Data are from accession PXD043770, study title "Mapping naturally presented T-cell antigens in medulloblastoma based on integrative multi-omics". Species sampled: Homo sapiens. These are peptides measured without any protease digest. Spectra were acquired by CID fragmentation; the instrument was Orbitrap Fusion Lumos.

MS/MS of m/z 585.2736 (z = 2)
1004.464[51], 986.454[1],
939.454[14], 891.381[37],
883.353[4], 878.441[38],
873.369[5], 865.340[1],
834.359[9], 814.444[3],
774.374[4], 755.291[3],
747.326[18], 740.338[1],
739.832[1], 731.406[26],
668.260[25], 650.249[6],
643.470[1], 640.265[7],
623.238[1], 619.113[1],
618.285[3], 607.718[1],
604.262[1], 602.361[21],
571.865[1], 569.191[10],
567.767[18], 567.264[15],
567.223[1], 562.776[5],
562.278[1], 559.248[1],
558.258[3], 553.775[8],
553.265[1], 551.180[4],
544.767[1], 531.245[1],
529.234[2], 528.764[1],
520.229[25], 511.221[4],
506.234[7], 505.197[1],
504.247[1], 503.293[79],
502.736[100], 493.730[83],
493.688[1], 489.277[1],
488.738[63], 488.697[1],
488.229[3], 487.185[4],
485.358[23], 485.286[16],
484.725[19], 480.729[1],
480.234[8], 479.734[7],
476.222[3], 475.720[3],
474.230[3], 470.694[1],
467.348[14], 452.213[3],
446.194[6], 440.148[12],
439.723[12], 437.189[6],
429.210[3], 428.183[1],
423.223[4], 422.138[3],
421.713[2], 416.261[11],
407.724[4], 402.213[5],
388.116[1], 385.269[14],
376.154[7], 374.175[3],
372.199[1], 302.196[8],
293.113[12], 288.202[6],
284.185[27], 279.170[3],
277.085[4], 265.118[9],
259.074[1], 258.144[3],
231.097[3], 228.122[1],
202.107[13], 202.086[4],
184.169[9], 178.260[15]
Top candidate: TESRGSESGIF (confidence 0.99)
Modifications: none
Molecular formula: C48H76N14O20
Explained intensity: 33%
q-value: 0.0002
From protein: Fibrinogen alpha chain (FGA, P02671)
Protein positions: 544-554
Measured neutral mass: 1168.533 Da
Matched peaks:
231.097	b2
258.144	internal SGI
279.170	y2
423.223	y4
437.189	b9-H2O 2+
446.194	b9 2+
474.230	b4
493.730	b10-H2O 2+
502.736	b10 2+
618.285	b6
747.326	b7
834.359	b8
873.369	b9-H2O
891.381	b9
939.454	y9
986.454	b10-H2O
1004.464	b10
Probably co-isolated: YEM[Oxidation]EVSQRL, charge 2, m/z 585.78; its peaks: y2 288.202, b2 293.113, y3 416.261, b3 440.148, y4 503.293, b4 569.191, y5 602.361, b5 668.260, y6 731.406, b6 755.291, y7 878.441, b7 883.353